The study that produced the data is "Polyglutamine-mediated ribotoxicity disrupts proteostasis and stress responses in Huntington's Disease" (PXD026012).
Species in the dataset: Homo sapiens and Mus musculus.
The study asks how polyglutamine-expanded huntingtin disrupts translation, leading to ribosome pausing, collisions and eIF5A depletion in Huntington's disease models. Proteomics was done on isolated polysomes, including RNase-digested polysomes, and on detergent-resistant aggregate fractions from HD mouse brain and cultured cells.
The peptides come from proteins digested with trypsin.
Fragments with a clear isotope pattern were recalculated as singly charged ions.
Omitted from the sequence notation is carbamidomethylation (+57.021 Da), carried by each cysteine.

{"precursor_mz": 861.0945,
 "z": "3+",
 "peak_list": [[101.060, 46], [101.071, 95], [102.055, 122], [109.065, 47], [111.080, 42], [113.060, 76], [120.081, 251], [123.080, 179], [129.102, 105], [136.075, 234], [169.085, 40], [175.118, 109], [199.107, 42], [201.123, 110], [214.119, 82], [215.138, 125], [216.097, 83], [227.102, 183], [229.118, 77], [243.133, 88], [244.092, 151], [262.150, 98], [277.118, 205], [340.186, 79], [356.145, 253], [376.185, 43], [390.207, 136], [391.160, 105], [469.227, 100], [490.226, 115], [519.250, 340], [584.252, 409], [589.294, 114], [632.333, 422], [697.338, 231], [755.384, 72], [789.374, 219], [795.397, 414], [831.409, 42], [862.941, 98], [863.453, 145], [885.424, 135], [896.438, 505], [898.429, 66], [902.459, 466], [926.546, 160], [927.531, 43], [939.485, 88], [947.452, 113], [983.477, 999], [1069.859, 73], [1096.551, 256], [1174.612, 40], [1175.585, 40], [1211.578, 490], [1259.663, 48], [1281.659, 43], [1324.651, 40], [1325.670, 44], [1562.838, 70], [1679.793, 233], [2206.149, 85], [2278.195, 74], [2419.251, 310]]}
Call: FEVNVAELPEEIDISTYIEQSR, 0.99
Monoisotopic mass: 2580.2595 Da
Explained peaks: 983.48 y8, 896.44 y7, 1211.58 y10, 902.46 b8, 632.33 y5, 795.40 y6, 584.25 PEEID internal, 519.25 y4, 1096.55 y9, 356.15 PEE internal, 120.08 imm. F, 136.08 imm. Y, 1679.79 y14, 697.34 PEEIDI internal, 789.37 b7, 277.12 b2, 227.10 PE internal, 390.21 y3, 885.42 b8-NH3, 215.14 EL-CO internal, 102.06 imm. E, 490.23 b4, 589.29 b5, 201.12 IS internal, 175.12 y1, 469.23 ELPE internal, 262.15 y2, 101.07 imm. Q, 243.13 EL internal, 216.10 QS internal, 214.12 VN internal, 340.19 ELP internal, 229.12 EV internal, 376.19 b3, 831.41 y14-H2O(2+), 199.11 PE-CO internal, 1324.65 y11